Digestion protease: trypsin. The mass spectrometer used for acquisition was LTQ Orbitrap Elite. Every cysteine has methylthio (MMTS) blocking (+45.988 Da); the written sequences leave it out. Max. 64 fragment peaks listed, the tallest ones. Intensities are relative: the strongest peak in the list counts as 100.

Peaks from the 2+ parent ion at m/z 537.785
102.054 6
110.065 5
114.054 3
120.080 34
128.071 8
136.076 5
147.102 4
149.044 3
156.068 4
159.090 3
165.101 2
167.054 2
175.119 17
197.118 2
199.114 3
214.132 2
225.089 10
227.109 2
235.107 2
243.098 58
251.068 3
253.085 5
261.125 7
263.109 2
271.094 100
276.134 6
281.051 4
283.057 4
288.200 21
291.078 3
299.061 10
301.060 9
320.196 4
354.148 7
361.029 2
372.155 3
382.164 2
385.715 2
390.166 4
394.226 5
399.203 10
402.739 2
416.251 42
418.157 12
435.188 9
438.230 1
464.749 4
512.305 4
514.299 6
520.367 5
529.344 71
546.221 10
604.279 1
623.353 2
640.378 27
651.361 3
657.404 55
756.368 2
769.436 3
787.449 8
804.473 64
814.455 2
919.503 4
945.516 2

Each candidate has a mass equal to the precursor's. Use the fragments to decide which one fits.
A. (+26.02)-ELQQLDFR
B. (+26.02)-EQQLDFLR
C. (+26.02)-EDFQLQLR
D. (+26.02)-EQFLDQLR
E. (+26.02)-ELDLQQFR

Answer: C
The b and y ion matches total 3 for A, 4 for B, 11 for C, 4 for D and 3 for E.

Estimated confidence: very likely
Labelled peaks:
- 102.054: immonium E
- 120.080: immonium F
- 128.071: a1+
- 156.068: b1+
- 175.119: y1+
- 243.098: a2+
- 253.085: b2-H2O+
- 271.094: b2+
- 276.134: internal-FQ
- 288.200: y2+
- 390.166: a3+
- 394.226: y6-NH3++
- 402.739: y6++
- 418.157: b3+
- 529.344: y4+
- 546.221: b4+
- 640.378: y5-NH3+
- 657.404: y5+
- 787.449: y6-NH3+
- 804.473: y6+
- 919.503: y7+